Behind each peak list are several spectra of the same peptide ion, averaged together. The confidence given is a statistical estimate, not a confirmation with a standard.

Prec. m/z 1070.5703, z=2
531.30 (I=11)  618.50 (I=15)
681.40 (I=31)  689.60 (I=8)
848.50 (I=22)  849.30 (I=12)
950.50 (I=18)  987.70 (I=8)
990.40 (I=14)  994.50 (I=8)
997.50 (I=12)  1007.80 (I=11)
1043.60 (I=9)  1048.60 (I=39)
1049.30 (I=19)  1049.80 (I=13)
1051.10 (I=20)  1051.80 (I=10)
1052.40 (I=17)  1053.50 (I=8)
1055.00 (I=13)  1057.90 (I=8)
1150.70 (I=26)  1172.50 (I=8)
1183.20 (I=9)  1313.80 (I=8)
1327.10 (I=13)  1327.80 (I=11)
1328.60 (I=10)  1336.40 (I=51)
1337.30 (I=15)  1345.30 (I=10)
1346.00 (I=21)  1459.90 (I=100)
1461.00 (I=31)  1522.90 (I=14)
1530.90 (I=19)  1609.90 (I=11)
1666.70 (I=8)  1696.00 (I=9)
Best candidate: MFFALAPVLSLNFASGPMVK, probability 0.90
Modified residues: none; Formula: C102H158N22O24S2; Bonds covered: 7 of 19; From protein: Lysosomal acid lipase/cholesteryl ester hydrolase (Lipa, Q64194)
Labelled peaks: 1459.90 (y14) | 681.40 (b6) | 1461.00 (y14 13C) | 1150.70 (y11) | 1530.90 (y15) | 950.50 (y9) | 618.50 (y6) | 1522.90 (b14) | 531.30 (y5) | 1609.90 (b15) | 689.60 (y7)

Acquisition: In terms of species, the sample is from Rattus norvegicus. Fragmented by CID. MS2 resolution: low (0.5 m/z tolerance).